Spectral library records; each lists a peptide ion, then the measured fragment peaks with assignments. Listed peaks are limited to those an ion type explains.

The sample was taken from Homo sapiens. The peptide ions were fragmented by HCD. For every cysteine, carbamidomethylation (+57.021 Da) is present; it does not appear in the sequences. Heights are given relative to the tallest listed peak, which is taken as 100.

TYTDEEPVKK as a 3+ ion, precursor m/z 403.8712
[129.102,40] y1-H2O+
[130.086,9] y1-NH3+
[136.076,44] imm Y
[147.113,12] y1+
[169.133,9] PV-CO internal
[189.087,14] TD-CO internal
[197.129,6] PV internal
[199.071,5] TD-H2O internal
[217.082,18] TD internal
[228.171,5] VK internal
[231.098,2] EE-CO internal
[236.168,9] y4++
[237.123,100] a2+
[241.082,1] EE-H2O internal
[245.077,8] DE internal
[257.197,4] y2-H2O+
[258.182,3] y2-NH3+
[259.093,4] EE internal
[265.118,12] b2+
[275.208,24] y2+
[291.685,2] y5-H2O++
[325.223,13] PVK internal
[328.114,5] TDE-H2O internal
[346.125,9] TDE internal
[356.146,2] EEP internal
[356.206,3] y6-H2O++
[374.121,3] DEE internal
[374.275,6] y3+
[422.724,6] y7++
[453.320,1] y4-H2O+
[454.267,3] EPVK internal
[463.184,2] b4-H2O+
[464.244,3] y8-H2O++
[471.172,2] DEEP internal
[471.328,37] y4+
[473.247,4] y8++
[475.168,3] TDEE internal
[582.360,7] y5-H2O+
[592.227,2] b5-H2O+
[600.370,8] y5+
[610.239,1] b5+
[711.402,5] y6-H2O+
[729.415,14] y6+
[844.441,14] y7+
[945.486,5] y8+
P(correct): 99%

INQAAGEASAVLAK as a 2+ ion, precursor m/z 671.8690
[101.071,30] imm Q
[102.055,18] imm E
[129.102,100] y1-H2O+
[130.086,27] y1-NH3+
[147.113,66] y1+
[200.103,14] AAG internal
[200.139,13] a2+
[201.124,23] y2-NH3+
[211.108,11] b2-NH3+
[218.150,21] y2+
[228.134,71] b2+
[258.108,5] AGE internal
[314.145,28] NQA internal
[331.234,32] y3+
[339.166,19] b3-NH3+
[356.192,38] b3+
[385.183,13] NQAA internal
[410.203,8] b4-NH3+
[427.229,15] b4+
[430.299,15] y4+
[481.235,5] b5-NH3+
[501.340,5] y5+
[549.301,37] y12-H2O++
[588.371,14] y6+
[659.410,29] y7+
[788.449,12] y8+
[845.472,78] y9+
[916.508,84] y10+
[987.548,66] y11+
[1115.595,15] y12+
P(correct): 99%